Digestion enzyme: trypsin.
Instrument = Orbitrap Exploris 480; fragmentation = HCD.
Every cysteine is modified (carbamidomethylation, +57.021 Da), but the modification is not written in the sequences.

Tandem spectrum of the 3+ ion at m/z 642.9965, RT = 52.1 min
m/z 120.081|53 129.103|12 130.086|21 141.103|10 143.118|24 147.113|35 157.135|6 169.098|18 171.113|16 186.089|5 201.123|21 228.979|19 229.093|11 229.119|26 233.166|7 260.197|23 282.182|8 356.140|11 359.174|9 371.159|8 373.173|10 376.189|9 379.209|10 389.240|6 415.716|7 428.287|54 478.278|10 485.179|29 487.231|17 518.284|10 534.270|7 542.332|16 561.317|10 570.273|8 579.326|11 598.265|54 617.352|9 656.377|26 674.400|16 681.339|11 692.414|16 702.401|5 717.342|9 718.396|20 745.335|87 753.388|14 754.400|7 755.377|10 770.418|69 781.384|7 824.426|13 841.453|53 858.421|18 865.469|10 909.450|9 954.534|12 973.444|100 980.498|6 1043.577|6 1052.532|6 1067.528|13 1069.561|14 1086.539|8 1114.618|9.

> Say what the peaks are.
  147.113 y1 +K
  260.197 y2 +L
  428.287 y4 +PA
  542.332 y5 +N
  656.377 y6 +N
  770.418 y7 +N
  841.453 y8 +A
  954.534 y9 +L
  1069.561 y10 +D
  356.140 b3 +M[Oxidation]AH
  485.179 b4 +E
  598.265 b5 +I
  745.335 b6 +F
  373.173 b6^2+
  858.421 b7 +I
  973.444 b8 +D
  487.231 b8^2+
  1086.539 b9 +L
  129.103 y1-18
  130.086 y1-17
  753.388 y7-17
  824.426 y8-17
  1052.532 y10-17
  534.270 b5-64
  681.339 b6-64
  909.450 b8-64
  570.273 b10-18^2+
  717.342 a6
  141.103 PA-28 internal
  169.098 PA internal
  186.089 AN internal
  201.123 ID-28 internal
  229.093 NN internal
  229.119 ID internal
  282.182 PAL internal
  376.189 FID internal
  120.081 imm F

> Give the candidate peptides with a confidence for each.
* M[Oxidation]AHEIFIDLANNNPALK	0.99
Apparently also in the isolation window: LQHVTIPASDFTVEEIK [z=3] - b3 379.209, y3 389.240, b4 478.278, y4 518.284, b5 579.326, y5 617.352, b6 692.414, y6 718.396, y7 865.469, y8 980.498, y9 1067.528